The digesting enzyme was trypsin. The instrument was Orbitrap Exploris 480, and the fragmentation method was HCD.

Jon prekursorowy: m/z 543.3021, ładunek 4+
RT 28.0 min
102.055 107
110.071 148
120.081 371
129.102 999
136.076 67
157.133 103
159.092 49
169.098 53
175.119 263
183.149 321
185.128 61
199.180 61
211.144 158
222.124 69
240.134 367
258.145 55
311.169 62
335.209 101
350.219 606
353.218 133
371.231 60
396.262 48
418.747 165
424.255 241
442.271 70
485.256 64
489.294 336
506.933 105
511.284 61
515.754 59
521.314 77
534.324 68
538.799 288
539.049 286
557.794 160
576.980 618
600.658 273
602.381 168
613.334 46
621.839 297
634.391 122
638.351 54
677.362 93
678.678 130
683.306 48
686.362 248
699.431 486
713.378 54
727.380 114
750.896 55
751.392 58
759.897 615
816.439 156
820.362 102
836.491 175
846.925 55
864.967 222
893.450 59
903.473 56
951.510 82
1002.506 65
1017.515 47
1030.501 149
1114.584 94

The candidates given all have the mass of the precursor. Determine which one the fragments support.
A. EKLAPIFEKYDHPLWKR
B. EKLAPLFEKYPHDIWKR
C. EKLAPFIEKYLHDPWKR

Answer: A (EKLAPIFEKYDHPLWKR).

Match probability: 0.99
Annotation: {"576.98": "y13³⁺", "759.90": "y11²⁺", "350.22": "y5²⁺", "699.43": "y5", "120.08": "immonium F", "240.13": "b2-H2O", "489.29": "y3", "183.15": "PI-CO internal", "621.84": "y9²⁺", "538.80": "precursor-H2O⁴⁺", "539.05": "precursor-NH3⁴⁺", "600.66": "y14³⁺", "175.12": "y1", "686.36": "y10²⁺", "424.26": "b4-H2O", "864.97": "y13²⁺", "836.49": "y6", "602.38": "y4", "418.75": "y6²⁺", "557.79": "y8²⁺", "211.14": "PI internal", "816.44": "y12²⁺", "110.07": "immonium H", "353.22": "b3-H2O", "634.39": "b6-H2O", "727.38": "b12-H2O²⁺", "102.06": "a1", "506.93": "y11³⁺", "157.13": "LA-CO internal", "1114.58": "y8", "677.36": "y10-H2O²⁺", "951.51": "y7", "521.31": "b5-H2O", "442.27": "b4", "136.08": "immonium Y", "185.13": "LA internal", "371.23": "b3", "751.39": "y11-H2O²⁺ iso1", "750.90": "y11-H2O²⁺", "258.15": "b2", "638.35": "y15³⁺", "169.10": "AP internal", "159.09": "immonium W", "613.33": "y9-NH3²⁺"}